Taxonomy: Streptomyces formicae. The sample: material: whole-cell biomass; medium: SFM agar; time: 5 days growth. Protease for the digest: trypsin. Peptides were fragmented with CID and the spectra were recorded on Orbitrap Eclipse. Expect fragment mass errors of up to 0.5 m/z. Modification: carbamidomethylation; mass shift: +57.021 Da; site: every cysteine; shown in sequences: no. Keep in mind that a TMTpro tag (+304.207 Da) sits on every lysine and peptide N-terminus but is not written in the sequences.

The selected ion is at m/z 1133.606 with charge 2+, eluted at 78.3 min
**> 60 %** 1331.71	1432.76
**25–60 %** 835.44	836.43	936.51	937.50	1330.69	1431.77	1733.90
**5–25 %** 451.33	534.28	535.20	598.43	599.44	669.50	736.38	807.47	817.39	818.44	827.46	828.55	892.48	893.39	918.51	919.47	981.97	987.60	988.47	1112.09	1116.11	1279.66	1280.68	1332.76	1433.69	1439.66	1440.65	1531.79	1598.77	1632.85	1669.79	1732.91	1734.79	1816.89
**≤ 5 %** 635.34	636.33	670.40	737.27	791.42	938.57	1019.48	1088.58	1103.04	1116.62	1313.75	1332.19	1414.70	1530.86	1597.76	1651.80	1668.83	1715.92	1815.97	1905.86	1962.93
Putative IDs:
1. GGDTTVTPVFCGTAFK | 99%
Modifications: only the fixed ones
Formula: C89[13C]14H162N20[15N]4O30S
Monoisotopic mass: 2265.1960 Da
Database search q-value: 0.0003
Protein: Elongation factor G (fusA, A0A291QDD4)
Organism: Streptomyces formicae
Marked peaks: 451.33 y1, 598.43 y2, 669.50 y3, 827.46 y5, 987.60 y6, 1330.69 y9, 1431.77 y10, 1530.86 y11, 1732.91 y13, 534.28 b3, 635.34 b4, 736.38 b5, 835.44 b6, 936.51 b7, 1279.66 b10, 1439.66 b11, 1597.76 b13, 1668.83 b14, 1815.97 b15, 1116.62 y7-H2O, 1313.75 y9-NH3, 1414.70 y10-NH3, 1715.92 y13-NH3, 817.39 b6-H2O, 918.51 b7-H2O, 1651.80 b14-NH3, 807.47 a6, 535.20 b3+i, 599.44 y2+i, 670.40 y3+i, 737.27 b5+i, 836.43 b6+i, 919.47 b7-H2O+i, 937.50 b7+i, 988.47 y6+i